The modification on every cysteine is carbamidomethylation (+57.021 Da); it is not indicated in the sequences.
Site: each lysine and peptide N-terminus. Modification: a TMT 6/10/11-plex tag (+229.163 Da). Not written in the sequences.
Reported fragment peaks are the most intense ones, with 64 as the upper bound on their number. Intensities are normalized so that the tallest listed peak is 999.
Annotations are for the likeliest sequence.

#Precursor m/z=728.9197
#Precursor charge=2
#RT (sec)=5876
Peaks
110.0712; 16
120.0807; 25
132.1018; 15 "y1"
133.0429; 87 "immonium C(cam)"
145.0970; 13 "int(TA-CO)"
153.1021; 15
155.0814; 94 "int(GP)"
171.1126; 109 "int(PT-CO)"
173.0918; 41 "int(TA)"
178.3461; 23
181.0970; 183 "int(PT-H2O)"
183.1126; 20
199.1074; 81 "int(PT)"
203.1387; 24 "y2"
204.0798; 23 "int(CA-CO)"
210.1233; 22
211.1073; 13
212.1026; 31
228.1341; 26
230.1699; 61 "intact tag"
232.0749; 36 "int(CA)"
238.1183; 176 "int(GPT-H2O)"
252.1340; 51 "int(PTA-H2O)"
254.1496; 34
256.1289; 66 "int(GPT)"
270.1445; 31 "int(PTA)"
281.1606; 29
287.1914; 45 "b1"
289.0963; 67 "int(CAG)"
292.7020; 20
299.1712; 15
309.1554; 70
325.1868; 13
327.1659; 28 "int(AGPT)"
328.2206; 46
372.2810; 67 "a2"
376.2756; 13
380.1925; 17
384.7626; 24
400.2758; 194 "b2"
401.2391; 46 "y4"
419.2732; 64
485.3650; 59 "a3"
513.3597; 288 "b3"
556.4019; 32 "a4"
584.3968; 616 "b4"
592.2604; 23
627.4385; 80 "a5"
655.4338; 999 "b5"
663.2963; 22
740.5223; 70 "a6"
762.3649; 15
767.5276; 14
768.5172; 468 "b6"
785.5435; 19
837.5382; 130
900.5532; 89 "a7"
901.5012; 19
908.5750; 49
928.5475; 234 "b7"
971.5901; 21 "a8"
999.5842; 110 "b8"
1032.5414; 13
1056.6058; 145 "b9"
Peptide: GLIAAICAGPTAL
Posterior probability: 0.99
Modified residues: only the fixed ones
Calculated monoisotopic mass: 1455.8322 Da
Error: -5.1 ppm
Matched intensity: 85%
Cleavage: one end was not made by the enzyme

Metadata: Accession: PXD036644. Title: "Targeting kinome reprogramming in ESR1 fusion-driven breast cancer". Species in the dataset: Homo sapiens and Mus musculus. Recorded for this sample: material: patient-derived xenograft tumor; clinical group: ER-positive breast cancer; fraction: 04. Digestion protease: trypsin. The spectra come from LTQ Orbitrap, and fragmentation was by HCD.